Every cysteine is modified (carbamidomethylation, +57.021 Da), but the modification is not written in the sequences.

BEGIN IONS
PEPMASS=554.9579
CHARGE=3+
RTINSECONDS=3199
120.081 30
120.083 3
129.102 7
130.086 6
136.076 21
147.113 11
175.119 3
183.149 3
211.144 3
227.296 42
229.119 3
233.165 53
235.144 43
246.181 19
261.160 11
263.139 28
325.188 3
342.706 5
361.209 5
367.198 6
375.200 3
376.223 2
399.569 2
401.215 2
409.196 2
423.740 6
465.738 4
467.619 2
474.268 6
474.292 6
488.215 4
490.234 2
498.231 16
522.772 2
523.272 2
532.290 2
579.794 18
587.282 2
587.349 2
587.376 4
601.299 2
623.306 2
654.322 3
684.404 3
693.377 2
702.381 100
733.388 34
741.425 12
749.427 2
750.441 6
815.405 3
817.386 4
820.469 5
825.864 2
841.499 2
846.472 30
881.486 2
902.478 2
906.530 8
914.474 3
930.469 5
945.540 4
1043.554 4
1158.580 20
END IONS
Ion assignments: y1 +K = 147.11, y2 +V = 246.18, y6 = 702.38, y7 +D = 817.39, y7 2+ = 409.20, y8 +I = 930.47, y8 2+ = 465.74, y10 +ID = 1158.58, y10 2+ = 579.79, b6 = 733.39, b6 2+ = 367.20, b7 +I = 846.47, b7 2+ = 423.74, y1-H2O = 129.10, y1-NH3 = 130.09, ID internal = 229.12, immonium F = 120.08
Proposed peptide: QTFKIDIDPEETVK
ID confidence: moderate
Precursor neutral mass: 1661.852 Da

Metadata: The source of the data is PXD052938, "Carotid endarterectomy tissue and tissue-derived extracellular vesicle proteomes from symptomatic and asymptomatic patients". The origin of the sample is Homo sapiens. Peptides were produced with trypsin as the protease. MS2 spectra: HCD, acquired on Orbitrap Exploris 480.